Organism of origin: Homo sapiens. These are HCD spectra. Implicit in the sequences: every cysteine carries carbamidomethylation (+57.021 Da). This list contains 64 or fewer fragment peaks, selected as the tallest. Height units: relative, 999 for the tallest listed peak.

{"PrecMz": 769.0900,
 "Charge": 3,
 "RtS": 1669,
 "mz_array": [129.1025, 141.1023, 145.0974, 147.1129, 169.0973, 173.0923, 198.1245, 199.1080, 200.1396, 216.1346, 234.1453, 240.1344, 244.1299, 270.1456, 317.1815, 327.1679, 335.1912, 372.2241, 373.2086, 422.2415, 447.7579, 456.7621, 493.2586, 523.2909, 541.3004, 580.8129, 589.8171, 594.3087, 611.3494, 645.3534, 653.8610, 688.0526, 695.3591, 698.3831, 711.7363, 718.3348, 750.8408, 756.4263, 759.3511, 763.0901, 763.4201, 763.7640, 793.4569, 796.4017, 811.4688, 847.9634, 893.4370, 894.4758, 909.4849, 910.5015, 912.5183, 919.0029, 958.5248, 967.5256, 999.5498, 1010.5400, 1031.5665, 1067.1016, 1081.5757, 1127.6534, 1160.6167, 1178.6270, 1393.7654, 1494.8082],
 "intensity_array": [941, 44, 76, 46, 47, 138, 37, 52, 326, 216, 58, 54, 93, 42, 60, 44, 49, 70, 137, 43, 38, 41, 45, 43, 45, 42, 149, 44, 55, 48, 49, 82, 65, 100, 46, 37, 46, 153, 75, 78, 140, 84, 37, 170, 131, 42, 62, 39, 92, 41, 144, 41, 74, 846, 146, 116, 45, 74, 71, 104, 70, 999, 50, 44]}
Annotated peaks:
y1 +K: 147.1129
y2 +S: 234.1453
y3 +T: 335.1912
y5 +SA: 493.2586
y6 +T: 594.3087
y7 +T: 695.3591
y8 +T: 796.4017
y9 +L: 909.4849
y10 +T: 1010.5400
y11 +A: 1081.5757
y12 +P: 1178.6270
y12^2+: 589.8171
y13^2+ +K: 653.8610
y14 +S: 1393.7654
y15 +T: 1494.8082
y17^2+ +SI: 847.9634
y19^2+ +AA: 919.0029
y20^2+ +P: 967.5256
y21^2+ +K: 1031.5665
y21^3+: 688.0526
y22^2+ +A: 1067.1016
y22^3+: 711.7363
b2 +TA: 173.0923
b3 +A: 244.1299
b4 +K: 372.2241
b7 +PAA: 611.3494
b8 +S: 698.3831
b9 +I: 811.4688
b10 +T: 912.5183
b10^2+: 456.7621
b11 +S: 999.5498
b12 +K: 1127.6534
y1-18: 129.1025
y3-18: 317.1815
y12-18: 1160.6167
y12-18^2+: 580.8129
y13-17^2+: 645.3534
y20-18^2+: 958.5248
b6-17: 523.2909
b9-18: 793.4569
b10-18^2+: 447.7579
a2: 145.0974
a3: 216.1346
precursor-18^3+: 763.0901
precursor-17^3+: 763.4201
int(PA-28): 141.1023
int(PA): 169.0973
int(AK): 200.1396
int(PAA): 240.1344
int(PAT): 270.1456
int(PAAS): 327.1679
int(ASIT): 373.2086
int(PAASIT): 541.3004
Possible identities:
1. TAAKPAASITSKPATLTTTSATSK (0.99)
Modified residues: none
Chemical formula: C98H173N27O36
Calculated monoisotopic mass: 2304.2537 Da
Precursor mass error: -2.4 ppm
Explained intensity: 91%